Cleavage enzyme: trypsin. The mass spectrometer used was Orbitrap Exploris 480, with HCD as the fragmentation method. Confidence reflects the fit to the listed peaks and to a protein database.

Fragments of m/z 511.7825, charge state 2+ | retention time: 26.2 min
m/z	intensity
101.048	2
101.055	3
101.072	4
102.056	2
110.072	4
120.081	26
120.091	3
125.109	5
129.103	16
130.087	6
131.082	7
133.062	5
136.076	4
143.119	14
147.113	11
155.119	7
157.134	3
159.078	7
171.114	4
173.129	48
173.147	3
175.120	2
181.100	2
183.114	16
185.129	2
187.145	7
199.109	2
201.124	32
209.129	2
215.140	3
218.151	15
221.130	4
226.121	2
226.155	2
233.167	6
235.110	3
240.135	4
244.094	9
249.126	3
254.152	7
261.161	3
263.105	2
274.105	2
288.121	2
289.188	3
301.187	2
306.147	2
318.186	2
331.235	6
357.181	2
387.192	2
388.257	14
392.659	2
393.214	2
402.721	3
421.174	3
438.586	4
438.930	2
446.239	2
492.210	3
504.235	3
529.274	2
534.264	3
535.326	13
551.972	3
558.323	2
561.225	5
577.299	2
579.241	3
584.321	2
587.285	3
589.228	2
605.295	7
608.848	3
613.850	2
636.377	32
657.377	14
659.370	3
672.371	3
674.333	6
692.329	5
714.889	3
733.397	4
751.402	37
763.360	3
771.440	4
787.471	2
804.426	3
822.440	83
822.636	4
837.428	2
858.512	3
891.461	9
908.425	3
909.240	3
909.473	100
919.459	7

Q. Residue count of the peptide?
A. A total of 10 residues.

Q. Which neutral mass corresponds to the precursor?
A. A neutral mass of 1021.550 Da follows from (m/z − 1.00728) × 2.

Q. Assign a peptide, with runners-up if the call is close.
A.
1. LSADTFGLAK (near certain)

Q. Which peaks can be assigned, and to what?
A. y(9) = 909.473 | y(8) = 822.440 | a(2) = 173.129 | y(7) = 751.402 | b(2) = 201.124 | y(6) = 636.377 | Imm-F = 120.081 | y(1)-H2O = 129.103 | b(2)-H2O = 183.114 | y(2) = 218.151 | internal GL-CO = 143.119 | y(4) = 388.257 | y(5) = 535.326 | y(1) = 147.113 | y(9)-H2O = 891.461 | internal SA-CO = 131.082 | b(3)-H2O = 254.152 | internal SA = 159.078 | y(1)-NH3 = 130.087 | y(3) = 331.235 | b(7) = 692.329 | y(7)-H2O = 733.397 | internal GL = 171.114 | internal TF-CO = 221.130 | y(8)-H2O = 804.426 | internal DTFG = 421.174 | internal TF = 249.126 | y(8)-H2O²⁺ = 402.721 | internal LA-CO = 157.134 | internal ADT = 288.121 | b(4) = 387.192 | internal LA = 185.129 | internal TFG = 306.147 | internal SAD = 274.105 | y(9)-H2O²⁺ = 446.239

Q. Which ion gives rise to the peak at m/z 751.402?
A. The ion observed at m/z 751.402 is y(7). It represents the last 7 residues (DTFGLAK), charge 1+.